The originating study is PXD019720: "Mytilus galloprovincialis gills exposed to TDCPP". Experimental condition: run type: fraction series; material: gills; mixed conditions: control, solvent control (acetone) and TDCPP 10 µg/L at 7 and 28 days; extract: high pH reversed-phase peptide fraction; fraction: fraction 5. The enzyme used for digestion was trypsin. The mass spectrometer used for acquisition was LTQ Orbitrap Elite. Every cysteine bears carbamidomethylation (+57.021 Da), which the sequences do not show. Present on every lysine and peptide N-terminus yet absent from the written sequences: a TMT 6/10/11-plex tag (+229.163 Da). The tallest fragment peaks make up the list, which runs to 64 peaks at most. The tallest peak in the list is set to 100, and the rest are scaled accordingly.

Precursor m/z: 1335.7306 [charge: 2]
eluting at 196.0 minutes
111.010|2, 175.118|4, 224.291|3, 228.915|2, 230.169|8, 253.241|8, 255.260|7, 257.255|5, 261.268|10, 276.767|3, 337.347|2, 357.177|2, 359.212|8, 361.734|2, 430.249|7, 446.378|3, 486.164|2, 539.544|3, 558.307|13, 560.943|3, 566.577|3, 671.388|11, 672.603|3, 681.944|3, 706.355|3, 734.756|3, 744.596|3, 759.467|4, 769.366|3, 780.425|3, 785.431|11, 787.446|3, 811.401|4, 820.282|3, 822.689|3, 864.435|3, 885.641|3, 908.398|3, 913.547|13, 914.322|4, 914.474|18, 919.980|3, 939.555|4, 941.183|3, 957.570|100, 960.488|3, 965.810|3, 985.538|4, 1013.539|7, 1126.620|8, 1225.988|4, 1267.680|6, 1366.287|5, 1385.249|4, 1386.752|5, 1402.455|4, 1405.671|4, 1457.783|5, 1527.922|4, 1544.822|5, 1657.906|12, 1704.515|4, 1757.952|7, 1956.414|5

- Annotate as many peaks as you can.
  175.118 [y1], 230.169 [whole tag], 357.177 [int LNE], 359.212 [b1], 430.249 [b2], 558.307 [b3], 671.388 [b4], 759.467 [y7], 785.431 [b5], 914.474 [b6], 939.555 [y9-H2O], 957.570 [y9], 1013.539 [b7], 1126.620 [b8], 1267.680 [b10-NH3], 1386.752 [y13], 1457.783 [y14], 1544.822 [y15], 1657.906 [y16]

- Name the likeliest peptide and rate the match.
  EAQLNEVLSASNLDPTALTVVTR (confidence 99%)

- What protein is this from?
  Dynein regulatory complex subunit 4 (MGAL_10B047056, A0A8B6FMQ5), residues 673 to 695; the same sequence is also encoded elsewhere (other genes: 1).

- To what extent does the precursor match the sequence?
  m/z calculated: 1335.7292. Resulting error: +1.0 ppm.